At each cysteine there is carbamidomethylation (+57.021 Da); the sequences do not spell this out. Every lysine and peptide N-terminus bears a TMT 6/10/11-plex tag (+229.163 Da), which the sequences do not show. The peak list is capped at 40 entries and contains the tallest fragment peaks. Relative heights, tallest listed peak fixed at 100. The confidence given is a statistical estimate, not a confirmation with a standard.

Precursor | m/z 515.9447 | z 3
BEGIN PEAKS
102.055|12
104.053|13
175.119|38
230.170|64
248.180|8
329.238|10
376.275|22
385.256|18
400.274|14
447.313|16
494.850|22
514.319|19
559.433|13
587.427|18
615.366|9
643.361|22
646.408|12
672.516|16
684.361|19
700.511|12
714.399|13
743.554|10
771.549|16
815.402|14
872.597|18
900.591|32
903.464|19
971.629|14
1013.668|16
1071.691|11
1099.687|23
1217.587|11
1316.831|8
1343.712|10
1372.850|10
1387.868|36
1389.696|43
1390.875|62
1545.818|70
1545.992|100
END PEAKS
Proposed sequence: VANEAMCRPIR
Conf.: 99%
PTMs: only the fixed ones; Elemental formula: C61[13C]4H113N20[15N]O18S2; Calculated mass: 1544.8118 Da; Precursor mass error: +0.3 ppm; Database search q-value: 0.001; From protein: 5-oxoprolinase (OPLAH, O14841); Position in protein: 460-470; Species: Homo sapiens; Measured neutral mass: 1544.812 Da
Ion assignments:
175.12: y1+
385.26: y3+
903.46: y7+
1217.59: y10+
329.24: b1+
400.27: b2+
514.32: b3+
643.36: b4+
714.40: b5+
684.36: y5-NH3+
815.40: y6-NH3+
615.37: a4+
1545.82: p+
102.06: E immonium
104.05: M immonium
230.17: cleaved tag

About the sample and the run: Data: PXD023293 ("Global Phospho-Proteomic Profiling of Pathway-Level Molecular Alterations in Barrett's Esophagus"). Biological source: Homo sapiens. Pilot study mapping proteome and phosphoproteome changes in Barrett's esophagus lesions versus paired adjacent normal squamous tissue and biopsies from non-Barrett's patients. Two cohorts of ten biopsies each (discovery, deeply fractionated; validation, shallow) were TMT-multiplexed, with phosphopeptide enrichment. Sample details: material: esophageal biopsy; multiplexed: Barrett's esophagus, paired adjacent normal and non-Barrett's control biopsies. Proteins were cut into peptides with trypsin. Spectra were acquired on Q Exactive HF-X. The software merged each recognised isotope cluster into one peak at charge 1.